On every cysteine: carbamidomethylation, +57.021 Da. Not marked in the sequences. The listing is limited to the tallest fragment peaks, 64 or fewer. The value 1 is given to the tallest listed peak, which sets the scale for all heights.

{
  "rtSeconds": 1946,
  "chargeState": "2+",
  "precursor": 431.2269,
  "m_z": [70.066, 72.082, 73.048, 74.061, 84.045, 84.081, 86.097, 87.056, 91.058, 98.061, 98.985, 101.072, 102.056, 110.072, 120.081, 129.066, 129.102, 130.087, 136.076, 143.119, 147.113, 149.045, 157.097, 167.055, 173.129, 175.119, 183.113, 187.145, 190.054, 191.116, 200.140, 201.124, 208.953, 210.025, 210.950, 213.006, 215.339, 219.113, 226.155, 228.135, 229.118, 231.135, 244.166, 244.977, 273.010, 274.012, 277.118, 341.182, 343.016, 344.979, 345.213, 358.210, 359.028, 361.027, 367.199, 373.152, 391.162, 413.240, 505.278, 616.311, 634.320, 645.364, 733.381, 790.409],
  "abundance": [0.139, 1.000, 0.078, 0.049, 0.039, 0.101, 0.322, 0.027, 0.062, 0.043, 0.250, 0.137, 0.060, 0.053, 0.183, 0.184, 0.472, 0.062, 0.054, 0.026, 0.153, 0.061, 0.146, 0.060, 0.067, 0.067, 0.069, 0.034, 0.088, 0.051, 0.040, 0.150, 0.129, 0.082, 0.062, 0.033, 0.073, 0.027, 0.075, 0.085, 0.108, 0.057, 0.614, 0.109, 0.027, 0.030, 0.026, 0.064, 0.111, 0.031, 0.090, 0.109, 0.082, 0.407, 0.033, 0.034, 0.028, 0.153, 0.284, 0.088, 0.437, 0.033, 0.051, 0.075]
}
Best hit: AGVEFNPK
Confidence: 99%
Calculated monoisotopic mass: 860.4392 Da
Precursor mass error: +0.0 ppm
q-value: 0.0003
Species: Ectocarpus siliculosus
Order taken from the database: none
Assignments:
70.066  immonium P
72.082  immonium V
84.045  immonium E-H2O
84.081  immonium K-NH3
87.056  immonium N
101.072  a2
102.056  immonium E
120.081  immonium F
129.066  b2
129.102  y1-H2O
130.087  y1-NH3
147.113  y1
157.097  internal GV
200.140  a3
201.124  internal VE-CO
226.155  y2-H2O
228.135  b3
229.118  internal VE
244.166  y2
277.118  internal EF
341.182  y3-NH3
358.210  y3
367.199  y6++
373.152  internal EFN-H2O
391.162  internal EFN
505.278  y4
616.311  y5-H2O
634.320  y5
733.381  y6
790.409  y7

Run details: Biological source: Ectocarpus siliculosus. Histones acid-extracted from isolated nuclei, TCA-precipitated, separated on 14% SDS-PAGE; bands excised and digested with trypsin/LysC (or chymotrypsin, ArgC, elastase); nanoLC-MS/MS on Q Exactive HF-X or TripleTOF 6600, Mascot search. Recorded for this sample: strain: Ec32; material: histones from isolated nuclei; extract: acid-extracted histones, SDS-PAGE gel band, protease digest. The protease used was trypsin. Instrument: Q Exactive HF-X, HCD.